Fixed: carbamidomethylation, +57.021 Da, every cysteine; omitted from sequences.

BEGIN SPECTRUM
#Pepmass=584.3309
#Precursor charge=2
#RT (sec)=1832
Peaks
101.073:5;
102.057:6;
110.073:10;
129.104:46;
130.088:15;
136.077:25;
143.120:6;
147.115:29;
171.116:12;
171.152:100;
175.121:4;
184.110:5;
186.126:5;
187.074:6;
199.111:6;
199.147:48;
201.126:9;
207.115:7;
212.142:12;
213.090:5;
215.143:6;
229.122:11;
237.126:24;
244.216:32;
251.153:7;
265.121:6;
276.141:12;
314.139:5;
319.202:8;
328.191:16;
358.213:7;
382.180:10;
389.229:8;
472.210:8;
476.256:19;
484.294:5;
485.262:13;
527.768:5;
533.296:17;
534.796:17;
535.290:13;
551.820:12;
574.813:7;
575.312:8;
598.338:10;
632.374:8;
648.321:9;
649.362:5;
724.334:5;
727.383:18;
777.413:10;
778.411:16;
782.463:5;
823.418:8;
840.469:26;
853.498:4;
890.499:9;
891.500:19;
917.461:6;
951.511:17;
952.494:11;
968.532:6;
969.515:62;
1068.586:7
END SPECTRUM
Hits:
1) VVELENHTVK 0.99
PTMs: none; Elemental formula: C51H86N14O17; Theoretical neutral mass: 1166.6295 Da; Precursor error: +15.2 ppm; Explained intensity: 55%; Bonds covered: 7 of 9; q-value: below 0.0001; Measured neutral mass: 1166.647 Da; Residues the ladder does not order: H7-V9
Fragment matches: 171.152 (a_2); 969.515 (y_8); 199.147 (b_2); 129.104 (y_1-H2O); 147.115 (y_1); 840.469 (y_7); 476.256 (y_8-H2O++); 727.383 (y_6); 534.796 (y_9++); 951.511 (y_8-H2O); 328.191 (b_3); 130.088 (y_1-NH3); 485.262 (y_8++); 229.122 (int VE); 952.494 (y_8-NH3); 110.073 (immonium H); 598.338 (y_5); 201.126 (int TV); 1068.586 (y_9); 102.057 (immonium E); 484.294 (y_4)
Probably co-isolated: M(ox)KIEITDTAK, 2+, precursor 583.32. Ions: 276.141 (b_2); 319.202 (y_3); 389.229 (b_3); 777.413 (y_7); 890.499 (y_8)

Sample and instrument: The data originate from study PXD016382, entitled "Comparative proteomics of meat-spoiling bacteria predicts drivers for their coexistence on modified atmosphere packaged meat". Conditions of this sample: material: bacterial cells; medium: meat simulation medium; time: exponential growth phase. Proteins were digested with trypsin. The instrument in this experiment was Q Exactive HF-X; ions were fragmented by HCD.